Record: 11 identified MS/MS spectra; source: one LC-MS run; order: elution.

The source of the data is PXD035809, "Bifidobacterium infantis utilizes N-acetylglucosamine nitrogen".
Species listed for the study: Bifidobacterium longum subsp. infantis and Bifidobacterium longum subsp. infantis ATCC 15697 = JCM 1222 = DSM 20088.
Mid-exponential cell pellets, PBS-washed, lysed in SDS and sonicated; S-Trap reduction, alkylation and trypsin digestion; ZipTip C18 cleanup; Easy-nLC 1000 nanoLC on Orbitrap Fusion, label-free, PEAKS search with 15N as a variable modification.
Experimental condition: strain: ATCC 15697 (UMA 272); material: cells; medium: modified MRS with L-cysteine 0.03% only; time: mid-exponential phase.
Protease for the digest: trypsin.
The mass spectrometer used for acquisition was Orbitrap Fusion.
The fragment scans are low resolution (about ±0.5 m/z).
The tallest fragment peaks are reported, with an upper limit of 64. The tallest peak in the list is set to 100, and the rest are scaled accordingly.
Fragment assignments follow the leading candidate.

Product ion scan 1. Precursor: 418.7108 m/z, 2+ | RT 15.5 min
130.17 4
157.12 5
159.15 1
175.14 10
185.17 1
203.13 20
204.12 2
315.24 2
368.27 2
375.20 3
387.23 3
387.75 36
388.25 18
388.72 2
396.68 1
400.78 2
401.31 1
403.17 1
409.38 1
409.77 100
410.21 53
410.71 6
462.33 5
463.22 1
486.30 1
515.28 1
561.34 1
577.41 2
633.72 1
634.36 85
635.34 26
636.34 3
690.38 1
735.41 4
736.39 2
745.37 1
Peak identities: 409.77 = parent-H2O²⁺; 634.36 = y6; 635.34 = y6 iso1; 203.13 = b2; 175.14 = a2; 462.33 = y4; 130.17 = y1-NH3; 735.41 = y7; 375.20 = b4; 368.27 = y7²⁺; 315.24 = y3; 736.39 = y7 iso1; 463.22 = y4 iso1; 690.38 = b7
Best hit: TTGDFPAK
Estimated confidence: near certain
Molecular formula: C37H57N9O13
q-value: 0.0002

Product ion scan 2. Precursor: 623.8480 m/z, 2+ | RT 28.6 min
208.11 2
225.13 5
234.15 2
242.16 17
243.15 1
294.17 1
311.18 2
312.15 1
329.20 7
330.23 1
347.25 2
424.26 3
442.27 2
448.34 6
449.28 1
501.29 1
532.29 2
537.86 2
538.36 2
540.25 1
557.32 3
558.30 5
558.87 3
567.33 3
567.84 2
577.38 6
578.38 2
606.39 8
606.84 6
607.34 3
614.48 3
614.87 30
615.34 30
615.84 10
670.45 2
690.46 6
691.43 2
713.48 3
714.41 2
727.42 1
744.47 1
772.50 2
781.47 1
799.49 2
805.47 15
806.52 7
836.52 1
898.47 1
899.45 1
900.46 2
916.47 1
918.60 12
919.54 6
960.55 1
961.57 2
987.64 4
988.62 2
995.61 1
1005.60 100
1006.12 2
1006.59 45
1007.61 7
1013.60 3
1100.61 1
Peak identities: 1005.60 = y9; 615.34 = parent-H2O²⁺; 242.16 = b2; 805.47 = y7; 918.60 = y8; 806.52 = y7 iso1; 329.20 = b3; 448.34 = y4; 690.46 = y6; 919.54 = y8 iso1; 577.38 = y5; 558.30 = y10-H2O²⁺; 225.13 = b2-NH3; 987.64 = y9-H2O; 424.26 = b4-H2O; 557.32 = b5; 1013.60 = b9; 567.33 = y10²⁺; 234.15 = y2; 799.49 = b7; 311.18 = b3-H2O; 691.43 = y6 iso1; 578.38 = y5 iso1; 670.45 = b6; 449.28 = y4 iso1
Best hit: LQSLDLETISK
Estimated confidence: near certain
Molecular formula: C54H95N13O20
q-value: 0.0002

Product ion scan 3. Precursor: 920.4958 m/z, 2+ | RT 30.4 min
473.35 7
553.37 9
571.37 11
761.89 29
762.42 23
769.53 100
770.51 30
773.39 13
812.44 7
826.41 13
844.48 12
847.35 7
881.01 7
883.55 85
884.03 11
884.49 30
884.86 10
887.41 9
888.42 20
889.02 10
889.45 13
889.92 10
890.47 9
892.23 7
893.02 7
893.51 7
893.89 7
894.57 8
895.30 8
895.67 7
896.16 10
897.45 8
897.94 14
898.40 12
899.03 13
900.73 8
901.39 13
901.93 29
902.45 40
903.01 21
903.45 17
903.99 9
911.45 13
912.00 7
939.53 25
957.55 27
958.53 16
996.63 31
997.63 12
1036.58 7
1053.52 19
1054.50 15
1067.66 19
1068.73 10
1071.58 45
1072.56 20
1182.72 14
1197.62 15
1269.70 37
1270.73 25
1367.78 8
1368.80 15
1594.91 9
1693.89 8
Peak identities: 769.53 = y7; 883.55 = y8; 1071.58 = b11; 1269.70 = y12; 996.63 = y9; 770.51 = y7 iso1; 957.55 = b10; 939.53 = b10-H2O; 1270.73 = y12 iso1; 1072.56 = b11 iso1; 1067.66 = y10; 1053.52 = b11-H2O; 958.53 = b10 iso1; 1368.80 = y13; 1182.72 = y11; 826.41 = b9-H2O; 911.45 = parent-H2O²⁺; 773.39 = b8; 844.48 = b9; 997.63 = y9 iso1; 571.37 = b6; 1068.73 = y10 iso1; 1594.91 = b16; 553.37 = b6-H2O; 1367.78 = b14; 1693.89 = b17; 473.35 = y4
Best hit: ALGTEVSDALNPAQQVVK
Estimated confidence: near certain
Molecular formula: C79H134N22O28
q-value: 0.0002

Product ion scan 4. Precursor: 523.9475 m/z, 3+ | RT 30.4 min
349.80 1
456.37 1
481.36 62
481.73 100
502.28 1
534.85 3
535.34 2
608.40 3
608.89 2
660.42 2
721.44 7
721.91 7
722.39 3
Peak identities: 481.73 = y12³⁺; 721.44 = y12²⁺; 608.40 = y10²⁺; 502.28 = b5
Best hit: GAPEFWIANVRPGR
Estimated confidence: very likely
Molecular formula: C72H108N22O18
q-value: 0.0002

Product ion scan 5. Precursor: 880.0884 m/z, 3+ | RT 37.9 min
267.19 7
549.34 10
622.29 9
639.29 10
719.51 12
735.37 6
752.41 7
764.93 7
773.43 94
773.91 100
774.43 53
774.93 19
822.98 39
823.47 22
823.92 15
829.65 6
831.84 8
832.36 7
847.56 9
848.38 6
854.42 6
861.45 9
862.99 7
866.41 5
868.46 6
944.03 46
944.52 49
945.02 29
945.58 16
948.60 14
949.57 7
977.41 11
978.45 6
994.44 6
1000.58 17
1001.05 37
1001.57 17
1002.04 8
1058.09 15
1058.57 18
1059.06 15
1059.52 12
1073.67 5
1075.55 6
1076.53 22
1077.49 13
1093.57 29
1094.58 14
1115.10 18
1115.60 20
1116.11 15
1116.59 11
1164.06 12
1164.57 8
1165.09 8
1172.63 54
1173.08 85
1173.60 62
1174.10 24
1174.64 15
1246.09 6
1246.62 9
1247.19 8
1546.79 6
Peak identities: 773.43 = y14²⁺; 1173.60 = b10-NH3; 1172.63 = y21²⁺; 944.03 = y17²⁺; 822.98 = y15²⁺; 1093.57 = b9; 1076.53 = b9-NH3; 1115.10 = y20²⁺; 1000.58 = y18²⁺; 1058.09 = y19²⁺; 1094.58 = b9 iso1; 948.60 = y9; 1077.49 = b9-NH3 iso1; 719.51 = y7; 977.41 = b8-NH3; 549.34 = y5; 639.29 = b5; 847.56 = y8; 622.29 = b5-NH3; 267.19 = a2; 949.57 = y9 iso1; 752.41 = b6; 994.44 = b8; 735.37 = b6-NH3; 1075.55 = b9-H2O; 1246.09 = y22²⁺; 978.45 = b8-NH3 iso1; 866.41 = b7
Best hit: FFDNDINQVPTHC[+45.9877]ITQGIGTIMK
Estimated confidence: very likely

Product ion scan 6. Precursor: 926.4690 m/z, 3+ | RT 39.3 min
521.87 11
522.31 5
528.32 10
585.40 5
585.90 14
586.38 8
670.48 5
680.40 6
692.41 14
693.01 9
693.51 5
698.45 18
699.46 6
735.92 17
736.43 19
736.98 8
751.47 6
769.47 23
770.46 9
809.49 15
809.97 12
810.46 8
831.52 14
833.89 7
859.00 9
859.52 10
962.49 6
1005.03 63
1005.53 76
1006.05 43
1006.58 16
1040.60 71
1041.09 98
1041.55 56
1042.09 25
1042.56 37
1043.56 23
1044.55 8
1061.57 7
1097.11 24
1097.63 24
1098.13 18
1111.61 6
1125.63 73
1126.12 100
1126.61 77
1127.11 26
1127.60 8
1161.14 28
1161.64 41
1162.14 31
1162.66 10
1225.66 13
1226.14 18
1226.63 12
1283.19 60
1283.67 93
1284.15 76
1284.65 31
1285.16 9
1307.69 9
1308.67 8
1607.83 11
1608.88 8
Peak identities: 1125.63 = y20²⁺; 1040.60 = y18²⁺; 1005.03 = y17²⁺; 1283.19 = y23²⁺; 1161.14 = y21²⁺; 1097.11 = y19²⁺; 769.47 = b8; 698.45 = b7; 735.92 = y13²⁺; 809.49 = y14²⁺; 692.41 = y12²⁺; 831.52 = y7; 585.90 = y10²⁺; 1225.66 = y22²⁺; 521.87 = y9²⁺; 1607.83 = b15; 528.32 = b5; 859.00 = y15²⁺; 770.46 = b8 iso1; 1307.69 = b12; 1608.88 = b15 iso1; 1308.67 = b12 iso1; 1061.57 = b10; 699.46 = b7 iso1; 751.47 = b8-H2O; 1111.61 = b21-H2O²⁺; 680.40 = b7-H2O; 585.40 = b6
Best hit: VLDEAGLAYEVFSNVKPNPPVEC[+45.9877]IK
Estimated confidence: very likely

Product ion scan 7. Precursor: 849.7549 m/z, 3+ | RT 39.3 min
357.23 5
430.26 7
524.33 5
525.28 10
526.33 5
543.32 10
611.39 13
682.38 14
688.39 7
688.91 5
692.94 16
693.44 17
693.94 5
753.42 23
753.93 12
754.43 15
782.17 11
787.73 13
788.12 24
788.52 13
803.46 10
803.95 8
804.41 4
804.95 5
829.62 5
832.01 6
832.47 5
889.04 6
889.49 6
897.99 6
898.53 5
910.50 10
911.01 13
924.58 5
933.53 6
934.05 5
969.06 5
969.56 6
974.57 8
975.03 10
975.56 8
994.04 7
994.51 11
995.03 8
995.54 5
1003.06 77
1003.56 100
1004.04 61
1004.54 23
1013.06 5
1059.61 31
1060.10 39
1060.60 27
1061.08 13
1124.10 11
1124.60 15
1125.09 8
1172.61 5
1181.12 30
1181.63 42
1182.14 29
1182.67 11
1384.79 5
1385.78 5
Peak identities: 1003.06 = y19²⁺; 1059.61 = y20²⁺; 1181.12 = y22²⁺; 788.12 = y22³⁺; 753.42 = y7; 682.38 = y6; 611.39 = y5; 753.93 = y14²⁺; 1124.10 = y21²⁺; 543.32 = b5; 910.50 = y17²⁺; 803.46 = y15²⁺; 525.28 = b5-H2O; 974.57 = y18²⁺; 430.26 = b4; 994.04 = y19-H2O²⁺; 688.39 = y13²⁺; 933.53 = b18²⁺; 897.99 = b17²⁺; 889.04 = b17-H2O²⁺; 1172.61 = b11; 969.06 = b19²⁺; 524.33 = y4; 829.62 = b8
Best hit: SVNELGQTIVMVTHDAVAASYADR
Estimated confidence: near certain
Molecular formula: C108H175N31O38S
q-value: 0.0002

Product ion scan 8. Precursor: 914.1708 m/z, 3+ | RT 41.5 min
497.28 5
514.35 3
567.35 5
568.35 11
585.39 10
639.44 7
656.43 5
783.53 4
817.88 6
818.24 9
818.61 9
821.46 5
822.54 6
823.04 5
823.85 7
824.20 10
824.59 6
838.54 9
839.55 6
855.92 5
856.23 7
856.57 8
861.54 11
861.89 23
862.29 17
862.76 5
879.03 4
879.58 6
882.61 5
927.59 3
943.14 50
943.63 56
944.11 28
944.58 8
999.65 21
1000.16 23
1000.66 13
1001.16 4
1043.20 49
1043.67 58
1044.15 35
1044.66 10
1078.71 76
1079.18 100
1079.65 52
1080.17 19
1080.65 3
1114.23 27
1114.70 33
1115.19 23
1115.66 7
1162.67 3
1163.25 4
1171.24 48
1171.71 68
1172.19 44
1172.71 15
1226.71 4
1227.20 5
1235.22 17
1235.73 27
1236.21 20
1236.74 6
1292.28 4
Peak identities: 1078.71 = y21²⁺; 943.14 = y18²⁺; 1043.20 = y20²⁺; 1171.24 = y23²⁺; 1114.23 = y22²⁺; 861.89 = y25³⁺; 999.65 = y19²⁺; 1235.22 = y24²⁺; 568.35 = b6-NH3; 585.39 = b6; 824.20 = y24³⁺; 838.54 = b9-H2O; 856.57 = b9; 822.54 = y15²⁺; 839.55 = b9-H2O iso1; 882.61 = y8; 497.28 = b5-NH3; 656.43 = b7; 567.35 = b6-H2O; 879.03 = y16²⁺; 783.53 = y7; 927.59 = b10; 514.35 = b5
Best hit: SALQNAASIAGLFLTTEAVVANKPEPK
Estimated confidence: very likely
Molecular formula: C122H202N32O39
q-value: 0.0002

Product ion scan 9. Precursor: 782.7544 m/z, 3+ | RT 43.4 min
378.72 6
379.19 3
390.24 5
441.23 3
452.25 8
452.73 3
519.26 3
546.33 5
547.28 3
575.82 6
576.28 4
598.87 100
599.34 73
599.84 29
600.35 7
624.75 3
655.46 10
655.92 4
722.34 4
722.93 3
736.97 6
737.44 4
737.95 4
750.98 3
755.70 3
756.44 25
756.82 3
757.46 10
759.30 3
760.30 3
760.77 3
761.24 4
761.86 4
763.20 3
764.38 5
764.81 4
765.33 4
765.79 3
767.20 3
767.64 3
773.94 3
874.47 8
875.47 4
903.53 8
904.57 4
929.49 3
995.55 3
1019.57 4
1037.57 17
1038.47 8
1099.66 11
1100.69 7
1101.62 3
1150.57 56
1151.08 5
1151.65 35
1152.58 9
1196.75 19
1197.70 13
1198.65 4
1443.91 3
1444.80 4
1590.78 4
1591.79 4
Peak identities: 598.87 = y11²⁺; 1150.57 = b11; 756.44 = y7; 1196.75 = y11; 1037.57 = b10; 1197.70 = y11 iso1; 1099.66 = y10; 655.46 = y12²⁺; 903.53 = y8; 1038.47 = b10 iso1; 874.47 = b9; 452.25 = y8²⁺; 1100.69 = y10 iso1; 736.97 = y13²⁺; 378.72 = y7²⁺; 575.82 = b11²⁺; 546.33 = y5; 390.24 = y3; 1591.79 = b15 iso1; 875.47 = b9 iso1; 1019.57 = b10-H2O; 1590.78 = b15; 904.57 = y8 iso1; 1443.91 = b14; 929.49 = b18²⁺
Best hit: AAAEGFDIVYLPPVFPIGVTNR
Estimated confidence: very likely
Molecular formula: C111H168N26O30
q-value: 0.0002

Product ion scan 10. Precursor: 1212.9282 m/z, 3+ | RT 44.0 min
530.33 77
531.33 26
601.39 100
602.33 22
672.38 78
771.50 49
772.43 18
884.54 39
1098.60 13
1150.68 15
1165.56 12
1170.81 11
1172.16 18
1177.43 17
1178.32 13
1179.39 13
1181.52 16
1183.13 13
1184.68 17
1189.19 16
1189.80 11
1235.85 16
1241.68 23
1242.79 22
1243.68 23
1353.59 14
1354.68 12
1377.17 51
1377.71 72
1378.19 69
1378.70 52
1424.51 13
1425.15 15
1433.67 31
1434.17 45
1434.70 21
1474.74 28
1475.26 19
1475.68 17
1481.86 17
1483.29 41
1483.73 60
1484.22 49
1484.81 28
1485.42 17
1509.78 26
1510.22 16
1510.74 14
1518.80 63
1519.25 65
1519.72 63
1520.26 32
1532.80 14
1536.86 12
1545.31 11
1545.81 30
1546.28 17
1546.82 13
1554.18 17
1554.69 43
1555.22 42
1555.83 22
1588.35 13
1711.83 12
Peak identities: 601.39 = y7; 672.38 = y8; 530.33 = y6; 1518.80 = b29²⁺; 1377.17 = b26²⁺; 771.50 = y9; 1434.17 = b27²⁺; 1483.29 = b28²⁺; 884.54 = y10; 531.33 = y6 iso1; 1509.78 = b29-H2O²⁺; 1241.68 = y14; 1242.79 = y14 iso1; 602.33 = y7 iso1; 772.43 = y9 iso1; 1554.18 = b30²⁺; 1184.68 = y13; 1481.86 = b13; 1235.85 = y26-H2O²⁺; 1353.59 = b12; 1098.60 = b20²⁺; 1711.83 = b15; 1354.68 = b12 iso1; 1545.31 = y31²⁺ or b30-H2O²⁺; 1189.80 = b22-H2O²⁺
Best hit: FAESLPFELDGFQTEANDALEAGSNVLVAAPTGAGK
Estimated confidence: very likely
Molecular formula: C161H246N40O56
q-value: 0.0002

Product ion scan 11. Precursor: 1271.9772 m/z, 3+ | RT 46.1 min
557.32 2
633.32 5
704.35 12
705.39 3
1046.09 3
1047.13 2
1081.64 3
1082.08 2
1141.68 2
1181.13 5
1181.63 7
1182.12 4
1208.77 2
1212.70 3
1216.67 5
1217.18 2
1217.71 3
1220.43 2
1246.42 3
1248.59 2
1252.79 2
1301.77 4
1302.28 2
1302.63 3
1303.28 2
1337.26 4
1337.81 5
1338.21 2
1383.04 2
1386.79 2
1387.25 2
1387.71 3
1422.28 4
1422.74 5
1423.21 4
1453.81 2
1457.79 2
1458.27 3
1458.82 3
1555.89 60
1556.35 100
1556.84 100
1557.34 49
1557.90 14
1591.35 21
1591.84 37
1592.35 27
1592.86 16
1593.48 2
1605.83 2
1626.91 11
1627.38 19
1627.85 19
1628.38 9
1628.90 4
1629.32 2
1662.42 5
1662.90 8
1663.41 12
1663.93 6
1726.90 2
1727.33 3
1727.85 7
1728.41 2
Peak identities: 1555.89 = y32²⁺; 1591.35 = y33²⁺; 1663.41 = b34²⁺; 704.35 = b7; 1626.91 = y34²⁺; 1181.13 = y23²⁺; 1662.42 = y35²⁺; 1216.67 = y24²⁺; 633.32 = b6; 1337.26 = y27²⁺; 1422.28 = y29²⁺; 1301.77 = y26²⁺; 705.39 = b7 iso1; 1046.09 = y19²⁺; 1212.70 = b13; 1081.64 = y20²⁺; 1386.79 = y28²⁺; 1726.90 = y36²⁺; 1453.81 = b16; 1141.68 = b12
Best hit: FDVEAAAPVAAVAAVAGAAAPAEEEKDEFDVILSAVGDK
Estimated confidence: very likely
Molecular formula: C169H265N41O59
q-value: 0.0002